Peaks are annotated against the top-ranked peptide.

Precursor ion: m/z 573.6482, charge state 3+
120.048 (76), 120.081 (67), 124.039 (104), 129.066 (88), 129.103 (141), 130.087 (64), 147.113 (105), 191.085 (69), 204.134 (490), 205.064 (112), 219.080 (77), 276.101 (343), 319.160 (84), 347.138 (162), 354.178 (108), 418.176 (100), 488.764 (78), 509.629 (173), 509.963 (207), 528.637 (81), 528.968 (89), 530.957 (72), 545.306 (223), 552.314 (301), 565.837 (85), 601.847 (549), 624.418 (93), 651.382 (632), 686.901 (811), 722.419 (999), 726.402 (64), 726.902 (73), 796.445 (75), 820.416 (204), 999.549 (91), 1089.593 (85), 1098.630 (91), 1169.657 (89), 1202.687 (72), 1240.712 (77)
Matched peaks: y1 = 147.11, y2 = 204.13, y3 = 319.16, y8 = 820.42, y9^2 = 488.76, y10^2 = 545.31, y11 = 1202.69, y11^2 = 601.85, y12^2 = 651.38, y13^2 = 686.90, y14^2 = 722.42, y15^3 = 530.96, b2 = 129.07, b3 = 276.10, b4 = 347.14, b5 = 418.18, y1-18 = 129.10, y1-17 = 130.09, b5-64 = 354.18, prec-64^3 = 552.31, int(M[+15.9949]A-28) = 191.09, int(GM[+15.9949]) = 205.06, int(M[+15.9949]A) = 219.08, imm F = 120.08
Likeliest peptide: AGM[+15.9949]AAVILRPGLSFDGK
P(correct): 0.99
Runners-up: none close
Matched intensity: 79%
Cleavages seen: 11 of 16
Observed mass: 1717.923 Da

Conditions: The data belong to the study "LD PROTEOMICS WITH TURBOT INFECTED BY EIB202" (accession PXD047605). The sample material stems from Scophthalmus maximus. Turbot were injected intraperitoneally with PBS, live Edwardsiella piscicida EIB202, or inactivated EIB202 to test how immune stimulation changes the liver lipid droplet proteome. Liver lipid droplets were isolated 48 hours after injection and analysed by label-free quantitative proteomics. Sample details: material: liver lipid droplets; time: 48 hours post-injection; treatment: PBS injection (control). Enzyme used for proteolysis: trypsin. Tandem mass spectra were obtained on Q Exactive HF by means of HCD fragmentation.